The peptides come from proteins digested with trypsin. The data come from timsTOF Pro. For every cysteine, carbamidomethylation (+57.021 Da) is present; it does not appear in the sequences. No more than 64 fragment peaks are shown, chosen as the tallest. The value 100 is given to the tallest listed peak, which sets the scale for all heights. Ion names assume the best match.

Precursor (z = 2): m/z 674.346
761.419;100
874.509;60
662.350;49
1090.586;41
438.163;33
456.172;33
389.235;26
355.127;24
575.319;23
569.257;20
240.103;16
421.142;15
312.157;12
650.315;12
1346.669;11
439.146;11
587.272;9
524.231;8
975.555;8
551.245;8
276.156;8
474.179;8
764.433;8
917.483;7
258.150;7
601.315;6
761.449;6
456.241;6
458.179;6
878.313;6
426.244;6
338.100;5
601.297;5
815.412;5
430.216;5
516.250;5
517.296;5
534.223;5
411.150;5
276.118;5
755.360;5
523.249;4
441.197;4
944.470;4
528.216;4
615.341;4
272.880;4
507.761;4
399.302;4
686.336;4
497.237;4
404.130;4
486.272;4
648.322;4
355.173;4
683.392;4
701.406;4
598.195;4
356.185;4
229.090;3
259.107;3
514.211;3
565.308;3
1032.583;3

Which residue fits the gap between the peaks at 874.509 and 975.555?
Subtraction gives 101.046, which matches the residue mass of threonine (T) (101.048).

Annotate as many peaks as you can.
240.103 (b2-H2O), 276.156 (y2), 355.127 (b3-H2O), 389.235 (y3), 456.172 (b4-H2O), 474.179 (b4), 486.272 (int. IVSW), 516.250 (int. SWLE), 569.257 (b5-H2O), 575.319 (y4), 587.272 (b5), 601.315 (y10-NH3++), 662.350 (y5), 686.336 (b6), 755.360 (b7-H2O), 761.419 (y6), 874.509 (y7), 975.555 (y8), 1090.586 (y9)

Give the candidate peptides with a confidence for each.
EQDTIVSWLEK [0.99]

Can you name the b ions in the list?
b4, b5 and b6.

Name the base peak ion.
Peak m/z 761.419 -> y6: the last 6 residues (VSWLEK), charge 1+.

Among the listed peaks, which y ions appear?
y2, y3, y4, y5, y6, y7, y8 and y9.